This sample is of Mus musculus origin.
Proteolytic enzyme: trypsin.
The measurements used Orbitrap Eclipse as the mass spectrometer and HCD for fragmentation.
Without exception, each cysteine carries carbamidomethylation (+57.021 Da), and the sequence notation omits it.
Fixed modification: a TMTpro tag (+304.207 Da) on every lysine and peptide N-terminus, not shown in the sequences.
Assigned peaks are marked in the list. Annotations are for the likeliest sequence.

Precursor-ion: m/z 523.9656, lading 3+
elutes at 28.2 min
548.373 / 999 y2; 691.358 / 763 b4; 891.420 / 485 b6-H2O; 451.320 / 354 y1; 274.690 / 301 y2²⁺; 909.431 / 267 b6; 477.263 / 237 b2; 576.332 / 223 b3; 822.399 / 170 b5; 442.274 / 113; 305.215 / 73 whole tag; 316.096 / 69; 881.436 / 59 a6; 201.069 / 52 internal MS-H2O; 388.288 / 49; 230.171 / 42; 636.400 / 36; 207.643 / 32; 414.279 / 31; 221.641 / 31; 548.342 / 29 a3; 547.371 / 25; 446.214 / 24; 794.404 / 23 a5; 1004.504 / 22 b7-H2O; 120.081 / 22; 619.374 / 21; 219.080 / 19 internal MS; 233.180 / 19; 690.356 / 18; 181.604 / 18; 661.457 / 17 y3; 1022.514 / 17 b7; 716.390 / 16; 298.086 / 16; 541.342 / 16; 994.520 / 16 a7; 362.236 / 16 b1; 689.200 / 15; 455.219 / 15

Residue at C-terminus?
K (lysine).

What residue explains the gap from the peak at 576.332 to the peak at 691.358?
The gap amounts to 115.026; the matching residue is aspartate (D) at residue mass 115.027.

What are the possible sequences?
{"GDVDMSLPK": "99%"}

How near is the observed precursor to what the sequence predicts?
The m/z calculates to 523.9649, so the error is +1.3 ppm.

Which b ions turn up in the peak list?
b1, b2, b3, b4, b5, b6 and b7.

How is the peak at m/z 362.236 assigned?
The ion at m/z 362.236 is b1, corresponding to the first residue (G), charge 1+.

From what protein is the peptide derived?
AHNAK nucleoprotein (Ahnak, E9Q616), residues 2835 to 2843.